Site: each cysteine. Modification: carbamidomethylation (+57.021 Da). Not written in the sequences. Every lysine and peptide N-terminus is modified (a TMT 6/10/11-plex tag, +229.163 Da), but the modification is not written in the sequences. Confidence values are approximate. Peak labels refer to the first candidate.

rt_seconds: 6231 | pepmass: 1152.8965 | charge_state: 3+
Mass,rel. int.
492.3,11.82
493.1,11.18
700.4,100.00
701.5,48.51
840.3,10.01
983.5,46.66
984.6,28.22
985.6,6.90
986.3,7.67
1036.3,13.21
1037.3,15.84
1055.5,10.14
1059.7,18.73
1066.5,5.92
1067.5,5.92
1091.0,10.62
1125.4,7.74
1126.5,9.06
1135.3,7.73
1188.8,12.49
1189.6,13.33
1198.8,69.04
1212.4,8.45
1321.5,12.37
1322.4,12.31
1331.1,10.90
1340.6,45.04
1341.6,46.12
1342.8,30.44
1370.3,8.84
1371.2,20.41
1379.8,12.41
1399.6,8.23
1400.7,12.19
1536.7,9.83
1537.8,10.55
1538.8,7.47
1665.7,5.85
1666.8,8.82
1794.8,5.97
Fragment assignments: 700.4: y4+; 983.5: y7+ +PSV; 492.3: y7++; 1125.4: b7+; 1212.4: b8+ +S; 1340.6: b10+ +GA; 1536.7: b12+ +PV; 1665.7: b13+ +E; 1091.0: b19++; 1066.5: y8-H3PO4+; 1379.8: y11-H3PO4+; 1188.8: b21-H3PO4++; 1370.3: b24-H2O++; 701.5: y4+ isotope; 984.6: y7+ isotope; 1341.6: b10+ isotope; 1537.8: b12+ isotope
Call: VEFDEEFSGAPVEGAGEEALT[+79.9663]PSVPINK (prob. 0.90)
Elemental formula: C145[13C]8H237N32[15N]2O54P
Calculated mass: 3455.6791 Da
Matched intensity: 56%
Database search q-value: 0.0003
Order not fixed by the main ion series: V1-F7, G9-A10, P11-V12, G14-A19, L20-T21, P22-V24, P25-K28

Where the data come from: This one is from Homo sapiens. Sample conditions: strain: HEK293T; material: cells; extract: phosphopeptide enrichment (Fe-NTA); fraction: 4. The proteins had been digested by trypsin. Run on Orbitrap Fusion Lumos, fragmented with CID. Fragment tolerance: 0.5 m/z.